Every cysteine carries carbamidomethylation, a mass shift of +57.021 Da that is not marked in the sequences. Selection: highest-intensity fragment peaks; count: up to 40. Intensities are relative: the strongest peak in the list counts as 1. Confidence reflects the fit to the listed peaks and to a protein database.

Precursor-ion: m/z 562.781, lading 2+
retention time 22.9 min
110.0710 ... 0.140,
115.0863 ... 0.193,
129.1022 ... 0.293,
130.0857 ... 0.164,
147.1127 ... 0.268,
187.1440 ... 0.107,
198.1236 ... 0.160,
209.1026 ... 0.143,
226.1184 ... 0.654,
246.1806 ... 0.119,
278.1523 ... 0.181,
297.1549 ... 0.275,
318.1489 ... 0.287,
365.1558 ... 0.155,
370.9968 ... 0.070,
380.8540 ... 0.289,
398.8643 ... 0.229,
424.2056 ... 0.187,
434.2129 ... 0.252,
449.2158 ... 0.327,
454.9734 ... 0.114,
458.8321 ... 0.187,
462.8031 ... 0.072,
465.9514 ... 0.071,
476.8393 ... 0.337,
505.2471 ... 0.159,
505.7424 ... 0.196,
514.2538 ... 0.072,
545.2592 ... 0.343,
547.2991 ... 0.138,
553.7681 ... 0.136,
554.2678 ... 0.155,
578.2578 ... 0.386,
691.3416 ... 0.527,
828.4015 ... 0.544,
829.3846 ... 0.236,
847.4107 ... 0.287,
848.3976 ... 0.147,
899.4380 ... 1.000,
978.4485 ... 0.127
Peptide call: PQAHIEGNMK
Confidence: near certain, 99%
Other contenders: none in contention
Mods: none; Molecular formula: C47H77N15O15S; Calculated monoisotopic mass: 1123.5444 Da; Protein: GDP-mannose 4,6 dehydratase (GMDS, O60547); Neutral mass: 1123.547 Da; Residues whose order the peaks leave open: G7-N8
Identified fragments:
ion	m/z
imm H	110.0710
y1-H2O	129.1022
y1-NH3	130.0857
y1	147.1127
a2	198.1236
AH internal	209.1026
b2	226.1184
y2	278.1523
b3	297.1549
b8++	424.2056
b4	434.2129
y4	449.2158
y9-H2O++	505.2471
y9-NH3++	505.7424
y9++	514.2538
b5	547.2991
precursor-H2O++	553.7681
precursor-NH3++	554.2678
y5	578.2578
y6	691.3416
y7	828.4015
b8-H2O	829.3846
b8	847.4107
y8	899.4380
b9	978.4485

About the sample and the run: Sample: Homo sapiens. Fragmentation: HCD.